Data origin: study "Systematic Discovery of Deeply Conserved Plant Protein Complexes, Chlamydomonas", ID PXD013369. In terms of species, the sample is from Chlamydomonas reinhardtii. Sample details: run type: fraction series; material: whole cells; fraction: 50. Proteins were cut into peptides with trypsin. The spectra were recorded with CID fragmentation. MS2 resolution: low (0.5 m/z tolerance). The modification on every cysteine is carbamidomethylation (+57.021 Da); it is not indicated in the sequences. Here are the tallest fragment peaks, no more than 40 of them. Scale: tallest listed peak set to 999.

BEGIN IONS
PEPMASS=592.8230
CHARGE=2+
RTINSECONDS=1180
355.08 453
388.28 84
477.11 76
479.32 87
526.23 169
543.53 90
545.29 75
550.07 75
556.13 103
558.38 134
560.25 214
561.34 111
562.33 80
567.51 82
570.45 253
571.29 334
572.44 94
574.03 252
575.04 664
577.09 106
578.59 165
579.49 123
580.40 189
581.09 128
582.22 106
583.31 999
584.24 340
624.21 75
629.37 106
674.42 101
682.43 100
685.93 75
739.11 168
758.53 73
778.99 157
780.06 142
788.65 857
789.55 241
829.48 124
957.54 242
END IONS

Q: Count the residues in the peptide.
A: 12 residues.

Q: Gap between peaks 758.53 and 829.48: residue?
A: Difference 70.95, in line with alanine (A) (residue mass 71.04).

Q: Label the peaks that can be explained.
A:
388.28,y4+
558.38,y6+
629.37,y7+
758.53,y8+
829.48,y9+
957.54,y10+
479.32,y10++
543.53,y11++
556.13,b5+

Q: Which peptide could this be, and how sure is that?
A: VQQAEAAVAAAR - 99%

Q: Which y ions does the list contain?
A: y4, y6, y7, y8, y9, y10 and y11.

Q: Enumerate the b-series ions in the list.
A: b5.

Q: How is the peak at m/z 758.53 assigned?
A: m/z 758.53 is assigned as y8+, that is, the last 8 residues (EAAVAAAR), charge 1+.